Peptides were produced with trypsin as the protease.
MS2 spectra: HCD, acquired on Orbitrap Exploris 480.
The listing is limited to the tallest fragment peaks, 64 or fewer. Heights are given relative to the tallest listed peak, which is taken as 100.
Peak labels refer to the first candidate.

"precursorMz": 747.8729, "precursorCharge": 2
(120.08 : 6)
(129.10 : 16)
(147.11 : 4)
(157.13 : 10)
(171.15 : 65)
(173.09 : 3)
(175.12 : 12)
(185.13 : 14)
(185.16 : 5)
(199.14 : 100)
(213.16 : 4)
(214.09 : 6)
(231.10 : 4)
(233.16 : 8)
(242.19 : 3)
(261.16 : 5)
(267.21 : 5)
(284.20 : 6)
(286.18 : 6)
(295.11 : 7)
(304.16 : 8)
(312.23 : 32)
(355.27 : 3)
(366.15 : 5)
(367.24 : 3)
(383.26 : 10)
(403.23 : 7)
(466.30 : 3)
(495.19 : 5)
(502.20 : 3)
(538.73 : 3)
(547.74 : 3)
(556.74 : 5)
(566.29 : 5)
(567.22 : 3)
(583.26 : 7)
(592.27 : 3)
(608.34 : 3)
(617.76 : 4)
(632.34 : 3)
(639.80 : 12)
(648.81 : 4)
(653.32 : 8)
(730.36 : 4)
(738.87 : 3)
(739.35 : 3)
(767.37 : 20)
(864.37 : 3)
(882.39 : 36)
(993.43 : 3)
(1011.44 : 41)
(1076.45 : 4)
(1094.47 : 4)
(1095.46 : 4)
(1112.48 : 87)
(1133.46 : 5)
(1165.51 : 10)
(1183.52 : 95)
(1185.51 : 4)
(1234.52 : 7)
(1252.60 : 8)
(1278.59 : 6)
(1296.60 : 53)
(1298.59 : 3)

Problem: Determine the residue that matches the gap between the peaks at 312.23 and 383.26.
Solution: Between the peaks lies a gap of 71.03, matching alanine (A), for which the residue mass is 71.04.

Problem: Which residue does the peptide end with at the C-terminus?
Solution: Arginine (R).

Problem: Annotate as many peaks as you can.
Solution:
ion	m/z
int IA-CO	157.13
a(2)	171.15
int AT	173.09
y(1)	175.12
int IA	185.13
int VI-CO	185.16
b(2)	199.14
int VI	213.16
int TE	231.10
int VIA	284.20
int IAT	286.18
y(2)	304.16
b(3)	312.23
a(4)	355.27
b(4)	383.26
y(3)	403.23
b(5)-H2O	466.30
y(9)-H2O²⁺	547.74
y(9)²⁺	556.74
y(4)	566.29
y(10)-H2O²⁺	583.26
y(10)²⁺	592.27
y(11)-H2O²⁺	639.80
y(11)²⁺	648.81
y(5)	653.32
p-H2O²⁺	738.87
p-NH3²⁺	739.35
y(6)	767.37
y(7)	882.39
y(8)-H2O	993.43
y(8)	1011.44
y(9)-H2O	1094.47
y(9)-NH3	1095.46
y(9)	1112.48
y(10)-H2O	1165.51
y(10)	1183.52
y(11)-H2O	1278.59
y(11)	1296.60

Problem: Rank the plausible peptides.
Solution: VVIATEDNSYVER (99%)
Probable second peptide in the scan: FLTGPDDASFC[Carbamidomethyl]HK (2+), giving y(1) 147.11, b(2) 261.16, y(7) 864.37, y(9) 1076.45, y(10) 1133.46, y(11) 1234.52